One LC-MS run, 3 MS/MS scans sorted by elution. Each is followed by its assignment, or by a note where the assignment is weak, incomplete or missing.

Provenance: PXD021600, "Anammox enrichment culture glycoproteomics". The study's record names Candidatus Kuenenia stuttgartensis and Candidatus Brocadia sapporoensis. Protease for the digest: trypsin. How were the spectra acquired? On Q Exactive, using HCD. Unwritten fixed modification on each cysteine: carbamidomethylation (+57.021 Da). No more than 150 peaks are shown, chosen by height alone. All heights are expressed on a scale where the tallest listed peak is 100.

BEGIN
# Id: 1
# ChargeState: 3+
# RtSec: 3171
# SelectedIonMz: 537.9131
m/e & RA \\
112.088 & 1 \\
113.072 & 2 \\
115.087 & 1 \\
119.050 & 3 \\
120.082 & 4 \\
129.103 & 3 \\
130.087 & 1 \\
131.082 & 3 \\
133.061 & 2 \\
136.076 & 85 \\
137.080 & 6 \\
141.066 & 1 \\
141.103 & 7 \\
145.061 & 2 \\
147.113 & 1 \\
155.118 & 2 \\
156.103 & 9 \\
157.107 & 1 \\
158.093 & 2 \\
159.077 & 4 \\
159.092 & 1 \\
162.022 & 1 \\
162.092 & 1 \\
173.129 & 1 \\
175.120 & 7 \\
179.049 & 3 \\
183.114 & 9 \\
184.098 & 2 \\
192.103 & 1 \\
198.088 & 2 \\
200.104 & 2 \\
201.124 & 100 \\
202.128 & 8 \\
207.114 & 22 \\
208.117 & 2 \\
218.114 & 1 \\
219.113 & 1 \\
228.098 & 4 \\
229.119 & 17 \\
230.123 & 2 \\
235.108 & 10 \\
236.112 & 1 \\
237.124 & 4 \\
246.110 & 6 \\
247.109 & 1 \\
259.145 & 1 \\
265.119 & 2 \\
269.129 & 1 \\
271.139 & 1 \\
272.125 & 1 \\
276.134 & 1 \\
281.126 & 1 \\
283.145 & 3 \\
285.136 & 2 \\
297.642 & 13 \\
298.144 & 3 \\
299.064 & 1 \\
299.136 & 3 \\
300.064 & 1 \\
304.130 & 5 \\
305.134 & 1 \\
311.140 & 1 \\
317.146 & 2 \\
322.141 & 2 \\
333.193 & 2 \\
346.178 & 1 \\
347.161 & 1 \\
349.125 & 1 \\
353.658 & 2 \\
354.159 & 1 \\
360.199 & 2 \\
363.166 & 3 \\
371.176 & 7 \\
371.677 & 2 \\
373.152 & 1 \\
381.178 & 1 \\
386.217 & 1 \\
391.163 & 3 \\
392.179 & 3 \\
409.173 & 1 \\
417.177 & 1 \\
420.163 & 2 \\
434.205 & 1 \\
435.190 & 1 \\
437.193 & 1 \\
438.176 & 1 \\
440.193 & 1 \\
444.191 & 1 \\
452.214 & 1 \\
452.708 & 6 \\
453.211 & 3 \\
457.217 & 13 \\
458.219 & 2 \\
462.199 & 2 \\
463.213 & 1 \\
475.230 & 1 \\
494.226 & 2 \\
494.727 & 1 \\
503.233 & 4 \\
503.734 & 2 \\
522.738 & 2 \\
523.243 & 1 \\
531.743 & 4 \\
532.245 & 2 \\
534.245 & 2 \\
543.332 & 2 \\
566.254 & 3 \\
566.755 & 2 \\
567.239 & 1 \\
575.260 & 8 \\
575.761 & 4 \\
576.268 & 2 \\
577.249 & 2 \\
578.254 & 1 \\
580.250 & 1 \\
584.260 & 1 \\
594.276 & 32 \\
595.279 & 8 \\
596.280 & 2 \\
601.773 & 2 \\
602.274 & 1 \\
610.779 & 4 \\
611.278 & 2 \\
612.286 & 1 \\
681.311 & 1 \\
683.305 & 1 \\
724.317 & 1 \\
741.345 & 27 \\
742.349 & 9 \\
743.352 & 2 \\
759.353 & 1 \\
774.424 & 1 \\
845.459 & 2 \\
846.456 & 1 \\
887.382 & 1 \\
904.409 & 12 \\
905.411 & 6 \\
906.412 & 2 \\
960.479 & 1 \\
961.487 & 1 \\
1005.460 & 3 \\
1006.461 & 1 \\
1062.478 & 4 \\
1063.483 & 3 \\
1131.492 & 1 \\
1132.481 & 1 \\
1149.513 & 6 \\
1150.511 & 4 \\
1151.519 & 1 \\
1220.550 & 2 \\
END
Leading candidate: not identified

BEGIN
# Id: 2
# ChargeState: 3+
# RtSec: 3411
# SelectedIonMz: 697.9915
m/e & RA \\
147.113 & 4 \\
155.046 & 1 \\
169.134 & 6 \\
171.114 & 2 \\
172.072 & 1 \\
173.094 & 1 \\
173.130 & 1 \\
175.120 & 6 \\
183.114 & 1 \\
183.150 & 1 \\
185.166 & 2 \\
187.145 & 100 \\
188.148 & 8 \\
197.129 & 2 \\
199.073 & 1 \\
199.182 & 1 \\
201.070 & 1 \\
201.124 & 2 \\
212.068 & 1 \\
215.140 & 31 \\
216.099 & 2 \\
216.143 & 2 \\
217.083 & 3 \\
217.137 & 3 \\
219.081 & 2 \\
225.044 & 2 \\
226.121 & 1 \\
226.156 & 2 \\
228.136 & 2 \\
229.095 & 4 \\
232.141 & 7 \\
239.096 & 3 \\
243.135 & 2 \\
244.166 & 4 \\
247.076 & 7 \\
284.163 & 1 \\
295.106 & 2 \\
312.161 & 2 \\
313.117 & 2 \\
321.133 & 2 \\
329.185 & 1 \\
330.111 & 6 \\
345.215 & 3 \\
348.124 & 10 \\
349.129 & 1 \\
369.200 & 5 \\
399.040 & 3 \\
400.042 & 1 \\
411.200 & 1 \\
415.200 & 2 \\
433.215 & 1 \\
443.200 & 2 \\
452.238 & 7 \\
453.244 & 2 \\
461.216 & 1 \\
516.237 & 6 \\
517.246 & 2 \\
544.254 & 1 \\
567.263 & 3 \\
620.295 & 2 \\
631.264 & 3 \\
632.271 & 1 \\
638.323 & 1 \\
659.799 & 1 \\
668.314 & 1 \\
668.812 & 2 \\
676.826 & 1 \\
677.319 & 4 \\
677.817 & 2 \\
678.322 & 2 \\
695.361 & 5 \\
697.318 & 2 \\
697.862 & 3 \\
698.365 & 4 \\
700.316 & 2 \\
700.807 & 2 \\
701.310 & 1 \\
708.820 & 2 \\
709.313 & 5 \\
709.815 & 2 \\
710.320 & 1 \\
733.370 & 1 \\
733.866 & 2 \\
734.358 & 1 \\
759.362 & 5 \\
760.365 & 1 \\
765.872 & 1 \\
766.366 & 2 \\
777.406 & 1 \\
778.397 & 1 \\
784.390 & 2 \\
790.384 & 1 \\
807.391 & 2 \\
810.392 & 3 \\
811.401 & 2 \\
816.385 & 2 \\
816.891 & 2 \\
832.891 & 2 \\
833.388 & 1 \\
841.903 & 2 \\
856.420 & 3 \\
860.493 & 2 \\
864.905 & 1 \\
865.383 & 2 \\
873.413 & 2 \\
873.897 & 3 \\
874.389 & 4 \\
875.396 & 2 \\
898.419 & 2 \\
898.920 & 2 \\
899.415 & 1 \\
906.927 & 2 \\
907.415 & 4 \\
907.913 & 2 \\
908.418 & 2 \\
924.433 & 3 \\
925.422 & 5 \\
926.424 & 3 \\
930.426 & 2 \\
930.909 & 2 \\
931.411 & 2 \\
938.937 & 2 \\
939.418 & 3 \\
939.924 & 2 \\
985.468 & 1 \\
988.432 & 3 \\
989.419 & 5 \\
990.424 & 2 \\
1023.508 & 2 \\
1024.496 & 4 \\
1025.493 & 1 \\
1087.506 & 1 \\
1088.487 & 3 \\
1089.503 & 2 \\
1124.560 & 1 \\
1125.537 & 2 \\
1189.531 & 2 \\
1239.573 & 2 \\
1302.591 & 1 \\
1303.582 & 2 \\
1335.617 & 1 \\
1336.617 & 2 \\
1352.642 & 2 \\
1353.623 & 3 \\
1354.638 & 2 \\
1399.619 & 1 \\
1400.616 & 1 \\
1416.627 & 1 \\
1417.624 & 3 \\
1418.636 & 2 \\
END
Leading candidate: TLMDTINNTVN(+0.98)DKDM(+15.99)HGR, 0.90; TLMDTINN(+0.98)TVNDKDM(+15.99)HGR, 0.05
The doubt is over which residue is modified.
Ions assigned for the first candidate:
| m/z | ion |
|---|---|
| 175.12 | y1+ |
| 232.14 | y2+ |
| 369.20 | y3+ |
| 516.24 | y4+ |
| 631.26 | y5+ |
| 759.36 | y6+ |
| 874.39 | y7+ |
| 989.42 | y8+ |
| 1088.49 | y9+ |
| 1189.53 | y10+ |
| 1303.58 | y11+ |
| 1417.62 | y12+ |
| 709.31 | y12++ |
| 816.39 | y14++ |
| 873.90 | y15++ |
| 939.42 | y16++ |
| 215.14 | b2+ |
| 461.22 | b4+ |
| 930.91 | b16++ |
| 452.24 | y4-CH4SO+ |
| 567.26 | y5-CH4SO+ |
| 695.36 | y6-CH4SO+ |
| 810.39 | y7-CH4SO+ |
| 925.42 | y8-CH4SO+ |
| 1125.54 | y10-CH4SO+ |
| 1239.57 | y11-CH4SO+ |
| 1353.62 | y12-CH4SO+ |
| 1399.62 | y12-H2O+ |
| 677.32 | y12-CH4SO++ |
| 700.32 | y12-H2O++ |
| 700.81 | y12-NH3++ |
| 865.38 | y15-NH3++ |
| 907.42 | y16-CH4SO++ |
| 197.13 | b2-H2O+ |
| 443.20 | b4-H2O+ |
| 544.25 | b5-H2O+ |
| 187.15 | a2+ |
| 433.22 | a4+ |
| 173.13 | internal TV-CO |
| 183.11 | internal TV-H2O |
| 199.07 | internal DT-H2O |
| 201.12 | internal TV |
| 216.10 | internal NT |
| 217.08 | internal DT |
| 219.08 | internal MD-CO |
| 228.14 | internal IN |
| 229.10 | internal NN |
| 247.08 | internal MD |
| 329.19 | internal TIN |
| 330.11 | internal MDT-H2O |
| 348.12 | internal MDT |
| 188.15 | a2+ isotope |
| 216.14 | b2+ isotope |
| 349.13 | internal MDT isotope |
| 453.24 | y4-CH4SO+ isotope |
| 517.25 | y4+ isotope |
| 632.27 | y5+ isotope |
| 677.82 | y12-CH4SO++ isotope |
| 678.32 | y12-CH4SO++ 2nd isotope |
| 701.31 | y12-NH3++ isotope |
| 709.82 | y12++ isotope |
| 710.32 | y12++ 2nd isotope |
| 760.37 | y6+ isotope |
| 811.40 | y7-CH4SO+ isotope |
| 816.89 | y14++ isotope |
| 875.40 | y7+ isotope |
| 907.91 | y16-CH4SO++ isotope |
| 908.42 | y16-CH4SO++ 2nd isotope |
| 926.42 | y8-CH4SO+ isotope |
| 931.41 | b16++ isotope |
| 939.92 | y16++ isotope |
| 990.42 | y8+ isotope |
| 1354.64 | y12-CH4SO+ isotope |
| 1400.62 | y12-H2O+ isotope |
| 1418.64 | y12+ isotope |

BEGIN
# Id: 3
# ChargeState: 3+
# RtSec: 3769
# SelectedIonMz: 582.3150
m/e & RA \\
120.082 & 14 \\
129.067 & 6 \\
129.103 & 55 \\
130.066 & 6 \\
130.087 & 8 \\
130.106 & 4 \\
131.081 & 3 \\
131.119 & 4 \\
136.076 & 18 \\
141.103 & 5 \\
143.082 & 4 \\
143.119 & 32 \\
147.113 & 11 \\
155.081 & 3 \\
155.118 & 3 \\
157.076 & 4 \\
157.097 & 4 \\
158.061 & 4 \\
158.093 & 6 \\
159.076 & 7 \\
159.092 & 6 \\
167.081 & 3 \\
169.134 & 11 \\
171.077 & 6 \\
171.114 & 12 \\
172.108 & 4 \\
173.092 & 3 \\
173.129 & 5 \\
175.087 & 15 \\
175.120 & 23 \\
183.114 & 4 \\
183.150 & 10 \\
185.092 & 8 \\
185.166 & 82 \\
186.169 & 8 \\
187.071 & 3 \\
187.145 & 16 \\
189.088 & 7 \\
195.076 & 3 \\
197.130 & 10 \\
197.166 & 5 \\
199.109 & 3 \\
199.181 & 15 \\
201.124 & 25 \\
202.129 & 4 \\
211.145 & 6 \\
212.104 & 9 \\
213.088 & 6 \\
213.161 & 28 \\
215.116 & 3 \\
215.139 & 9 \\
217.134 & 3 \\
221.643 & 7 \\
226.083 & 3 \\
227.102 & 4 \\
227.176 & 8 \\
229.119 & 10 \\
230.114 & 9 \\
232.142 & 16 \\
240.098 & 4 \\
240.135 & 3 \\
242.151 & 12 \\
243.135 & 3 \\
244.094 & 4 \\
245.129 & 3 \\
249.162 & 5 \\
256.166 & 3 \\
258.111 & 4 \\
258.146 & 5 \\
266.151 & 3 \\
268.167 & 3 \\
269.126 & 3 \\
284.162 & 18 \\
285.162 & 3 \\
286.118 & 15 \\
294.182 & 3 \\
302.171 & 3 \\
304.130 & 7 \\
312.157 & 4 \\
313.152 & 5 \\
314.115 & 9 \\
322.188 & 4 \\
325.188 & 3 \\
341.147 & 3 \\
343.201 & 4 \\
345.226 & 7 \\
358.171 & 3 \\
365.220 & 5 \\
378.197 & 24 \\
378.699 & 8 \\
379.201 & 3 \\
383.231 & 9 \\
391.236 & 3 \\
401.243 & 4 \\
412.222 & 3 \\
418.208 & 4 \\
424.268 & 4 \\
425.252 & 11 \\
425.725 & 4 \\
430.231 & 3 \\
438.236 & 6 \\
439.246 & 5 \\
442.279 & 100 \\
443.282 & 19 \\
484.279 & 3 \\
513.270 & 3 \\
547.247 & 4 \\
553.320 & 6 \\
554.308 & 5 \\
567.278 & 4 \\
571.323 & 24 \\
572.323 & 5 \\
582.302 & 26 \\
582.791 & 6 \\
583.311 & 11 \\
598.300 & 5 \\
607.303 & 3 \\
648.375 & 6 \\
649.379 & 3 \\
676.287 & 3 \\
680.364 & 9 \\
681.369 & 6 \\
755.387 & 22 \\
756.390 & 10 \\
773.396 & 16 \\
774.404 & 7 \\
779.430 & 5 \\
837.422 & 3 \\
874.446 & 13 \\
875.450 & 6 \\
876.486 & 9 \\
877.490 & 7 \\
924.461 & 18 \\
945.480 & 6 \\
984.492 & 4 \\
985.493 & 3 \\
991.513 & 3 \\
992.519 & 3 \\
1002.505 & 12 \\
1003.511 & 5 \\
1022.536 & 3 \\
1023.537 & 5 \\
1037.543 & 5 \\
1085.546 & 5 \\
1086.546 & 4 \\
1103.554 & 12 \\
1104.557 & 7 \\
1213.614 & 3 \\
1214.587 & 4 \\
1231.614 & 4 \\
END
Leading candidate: VISTIQTGATW(+15.99)EPLGR, 0.90
Ions assigned:
| m/z | ion |
|---|---|
| 175.12 | y1+ |
| 232.14 | y2+ |
| 345.23 | y3+ |
| 442.28 | y4+ |
| 221.64 | y4++ |
| 571.32 | y5+ |
| 773.40 | y6+ |
| 874.45 | y7+ |
| 945.48 | y8+ |
| 1002.51 | y9+ |
| 1103.55 | y10+ |
| 1231.61 | y11+ |
| 213.16 | b2+ |
| 401.24 | b4+ |
| 158.09 | y1-NH3+ |
| 215.12 | y2-NH3+ |
| 424.27 | y4-H2O+ |
| 425.25 | y4-NH3+ |
| 755.39 | y6-H2O+ |
| 378.20 | y6-H2O++ |
| 984.49 | y9-H2O+ |
| 1085.55 | y10-H2O+ |
| 1214.59 | y11-NH3+ |
| 607.30 | y11-H2O++ |
| 383.23 | b4-H2O+ |
| 185.17 | a2+ |
| 129.07 | internal GA |
| 131.08 | internal TG-CO |
| 143.12 | internal LG-CO |
| 155.08 | internal AT-H2O |
| 159.08 | internal TG |
| 171.08 | internal ST-H2O |
| 171.11 | internal LG |
| 173.09 | internal AT |
| 173.13 | internal IS-CO |
| 183.11 | internal IS-H2O |
| 183.15 | internal PL-CO |
| 187.15 | internal TI-CO |
| 189.09 | internal ST |
| 197.13 | internal TI-H2O |
| 199.11 | internal EP-CO |
| 201.12 | internal IS |
| 211.15 | internal PL |
| 212.10 | internal QT-H2O |
| 215.14 | internal TI |
| 227.10 | internal EP |
| 230.11 | internal QT |
| 242.15 | internal IQ |
| 268.17 | internal PLG |
| 284.16 | internal IST-H2O |
| 286.12 | internal TW(+15.99)-H2O |
| 302.17 | internal IST |
| 304.13 | internal TW(+15.99) |
| 325.19 | internal TIQ-H2O |
| 343.20 | internal TIQ |
| 358.17 | internal QTGA |
| 430.23 | internal STIQ |
| 159.09 | imm W |
| 186.17 | a2+ isotope |
| 202.13 | internal IS isotope |
| 378.70 | y6-H2O++ isotope |
| 379.20 | y6-H2O++ 2nd isotope |
| 443.28 | y4+ isotope |
| 572.32 | y5+ isotope |
| 756.39 | y6-H2O+ isotope |
| 774.40 | y6+ isotope |
| 875.45 | y7+ isotope |
| 985.49 | y9-H2O+ isotope |
| 1003.51 | y9+ isotope |
| 1086.55 | y10-H2O+ isotope |
| 1104.56 | y10+ isotope |